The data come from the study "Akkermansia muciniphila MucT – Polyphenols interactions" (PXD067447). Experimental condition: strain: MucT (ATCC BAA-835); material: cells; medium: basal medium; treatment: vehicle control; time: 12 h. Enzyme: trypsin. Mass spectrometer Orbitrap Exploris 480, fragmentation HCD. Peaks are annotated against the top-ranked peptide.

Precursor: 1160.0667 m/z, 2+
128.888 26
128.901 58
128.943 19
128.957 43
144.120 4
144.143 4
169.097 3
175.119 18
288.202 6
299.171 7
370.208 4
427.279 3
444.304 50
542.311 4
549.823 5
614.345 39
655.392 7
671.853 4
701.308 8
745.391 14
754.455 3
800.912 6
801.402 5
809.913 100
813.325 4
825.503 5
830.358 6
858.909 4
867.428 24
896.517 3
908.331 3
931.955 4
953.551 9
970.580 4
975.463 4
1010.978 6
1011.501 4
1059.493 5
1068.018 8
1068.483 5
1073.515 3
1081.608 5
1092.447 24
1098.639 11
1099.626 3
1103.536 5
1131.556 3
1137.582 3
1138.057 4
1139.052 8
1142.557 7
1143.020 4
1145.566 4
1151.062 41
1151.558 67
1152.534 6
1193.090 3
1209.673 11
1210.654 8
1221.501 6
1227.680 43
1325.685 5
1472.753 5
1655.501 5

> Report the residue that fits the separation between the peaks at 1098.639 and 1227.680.
The spacing comes out at 129.041. That corresponds to glutamate (E), residue mass 129.043.

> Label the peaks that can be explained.
- 175.119: y1 +R
- 288.202: y2 +L
- 444.304: y3 +R
- 970.580: y9
- 1098.639: y10 +Q
- 549.823: y10²⁺
- 1227.680: y11 +E
- 614.345: y11²⁺
- 671.853: y12²⁺ +D
- 745.391: y13²⁺ +F
- 809.913: y14²⁺ +E
- 867.428: y15²⁺ +D
- 931.955: y16²⁺ +E
- 975.463: y17²⁺ +S
- 1010.978: y18²⁺ +A
- 299.171: b3 +IAN
- 370.208: b4 +A
- 701.308: b7 +SED
- 830.358: b8 +E
- 1092.447: b10 +FD
- 1221.501: b11 +E
- 427.279: y3-NH3
- 542.311: y4-NH3
- 655.392: y5-NH3
- 754.455: y6-NH3
- 825.503: y7-NH3
- 953.551: y9-NH3
- 1081.608: y10-NH3
- 1209.673: y11-H2O
- 1210.654: y11-NH3
- 1325.685: y12-NH3
- 1472.753: y13-NH3
- 800.912: y14-H2O²⁺
- 801.402: y14-NH3²⁺
- 858.909: y15-NH3²⁺
- 1059.493: y19-NH3²⁺
- 813.325: b8-NH3
- 1151.062: p-H2O²⁺
- 1151.558: p-NH3²⁺

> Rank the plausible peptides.
IANASEDEFDEQGAAVLDRLR, 0.99